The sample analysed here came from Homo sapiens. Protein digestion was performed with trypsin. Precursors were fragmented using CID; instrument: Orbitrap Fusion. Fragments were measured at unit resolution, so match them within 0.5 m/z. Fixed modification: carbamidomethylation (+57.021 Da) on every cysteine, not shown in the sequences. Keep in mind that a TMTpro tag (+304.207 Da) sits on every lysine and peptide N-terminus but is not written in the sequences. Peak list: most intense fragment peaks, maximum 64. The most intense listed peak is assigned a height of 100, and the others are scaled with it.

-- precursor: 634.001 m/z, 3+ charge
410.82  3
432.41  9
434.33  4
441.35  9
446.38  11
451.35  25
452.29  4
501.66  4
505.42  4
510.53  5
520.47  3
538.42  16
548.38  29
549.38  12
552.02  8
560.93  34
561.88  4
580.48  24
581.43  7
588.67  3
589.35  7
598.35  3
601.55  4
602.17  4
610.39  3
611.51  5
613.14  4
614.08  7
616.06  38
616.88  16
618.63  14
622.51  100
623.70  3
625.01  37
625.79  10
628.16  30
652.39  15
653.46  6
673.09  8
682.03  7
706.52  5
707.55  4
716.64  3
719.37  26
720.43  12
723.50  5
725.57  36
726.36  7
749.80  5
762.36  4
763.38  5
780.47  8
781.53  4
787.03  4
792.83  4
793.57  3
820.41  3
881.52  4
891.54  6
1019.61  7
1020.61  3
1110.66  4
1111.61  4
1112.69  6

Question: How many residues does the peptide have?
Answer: A total of 13 residues.

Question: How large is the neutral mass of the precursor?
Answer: 1898.981 Da, where the mass equals 3 times (m/z − 1.00728).

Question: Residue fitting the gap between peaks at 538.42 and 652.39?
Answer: Here the gap is 113.97, a match for asparagine (N) with its residue mass of 114.04.

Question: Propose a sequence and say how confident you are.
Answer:
1) ESGQNAQTGANSK (confidence 0.99)

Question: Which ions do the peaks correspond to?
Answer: 616.06 b10-H2O++ | 625.01 b10++ | 725.57 b12++ | 560.93 b8++ | 628.16 p-H2O+++ | 451.35 y1+ | 580.48 b9-H2O++ | 538.42 y2+ | 652.39 y3+ | 446.38 b6++ | 432.41 y6-H2O++ | 441.35 y6++ | 673.09 b11-H2O++ | 780.47 y5+ | 1019.61 b7+ | 891.54 b6+ | 653.46 y3+ isotope | 723.50 y4+ | 505.42 y7++ | 452.29 y1+ isotope | 881.52 y6+ | 781.53 y5+ isotope | 820.41 b5+ | 1020.61 b7+ isotope